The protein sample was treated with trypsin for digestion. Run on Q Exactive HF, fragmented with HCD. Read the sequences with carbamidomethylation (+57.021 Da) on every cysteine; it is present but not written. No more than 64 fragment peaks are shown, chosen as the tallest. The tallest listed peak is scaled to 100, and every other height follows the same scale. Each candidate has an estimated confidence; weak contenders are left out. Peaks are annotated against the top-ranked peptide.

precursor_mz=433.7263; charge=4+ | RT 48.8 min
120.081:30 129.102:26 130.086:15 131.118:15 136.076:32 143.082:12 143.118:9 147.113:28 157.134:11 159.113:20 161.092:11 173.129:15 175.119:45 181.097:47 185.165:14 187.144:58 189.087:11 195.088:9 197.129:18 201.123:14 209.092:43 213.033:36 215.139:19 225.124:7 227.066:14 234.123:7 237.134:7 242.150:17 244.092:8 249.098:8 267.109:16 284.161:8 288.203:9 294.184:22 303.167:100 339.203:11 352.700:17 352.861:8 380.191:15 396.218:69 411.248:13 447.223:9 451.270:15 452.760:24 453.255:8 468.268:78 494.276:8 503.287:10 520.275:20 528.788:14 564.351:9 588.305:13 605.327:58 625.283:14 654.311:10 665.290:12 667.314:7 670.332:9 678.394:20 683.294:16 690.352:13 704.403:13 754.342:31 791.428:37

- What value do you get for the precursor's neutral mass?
  1730.876 Da; that is (m/z − 1.00728) times 4.

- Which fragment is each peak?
  175.12 y1 +R, 411.25 y3 +HV, 468.27 y4 +G, 605.33 y5 +H, 303.17 y5(2+), 704.40 y6 +V, 352.70 y6(2+), 791.43 y7 +S, 396.22 y7(2+), 452.76 y8(2+) +I, 503.29 y9(2+) +T, 588.31 y5-NH3, 494.28 y9-H2O(2+), 209.09 b2-H2O, 339.20 int PLQ

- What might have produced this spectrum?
  EPLQDGSTISVHGHVR
ID confidence: confident

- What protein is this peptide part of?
  Galectin (lec-10, G5EBV4, Caenorhabditis elegans), residues 17 to 32.